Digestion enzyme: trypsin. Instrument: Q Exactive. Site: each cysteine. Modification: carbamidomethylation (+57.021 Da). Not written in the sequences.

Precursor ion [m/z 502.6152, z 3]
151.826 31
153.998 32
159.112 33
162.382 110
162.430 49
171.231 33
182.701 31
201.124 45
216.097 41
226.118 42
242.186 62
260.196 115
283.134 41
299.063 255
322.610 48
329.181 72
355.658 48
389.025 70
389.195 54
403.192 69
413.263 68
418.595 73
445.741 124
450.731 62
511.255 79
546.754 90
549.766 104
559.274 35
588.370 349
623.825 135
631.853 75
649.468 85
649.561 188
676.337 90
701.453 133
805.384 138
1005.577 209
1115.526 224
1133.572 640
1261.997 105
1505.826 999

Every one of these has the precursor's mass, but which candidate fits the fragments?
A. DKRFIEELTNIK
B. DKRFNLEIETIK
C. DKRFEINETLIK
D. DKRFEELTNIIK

D = DKRFEELTNIIK. Compare the matched b and y ions: 4 for A, 3 for B, 5 for C and 9 for D.

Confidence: 0.99
Interpreted peaks: 226.118 b2-H2O; 242.186 y2-H2O; 260.196 y2; 329.181 internal-LTN; 403.192 b6++; 450.731 b7-H2O++; 588.370 y5; 623.825 b10++; 631.853 y10++; 676.337 b5; 701.453 y6; 805.384 b6; 1115.526 b9-H2O; 1133.572 b9; 1505.826 p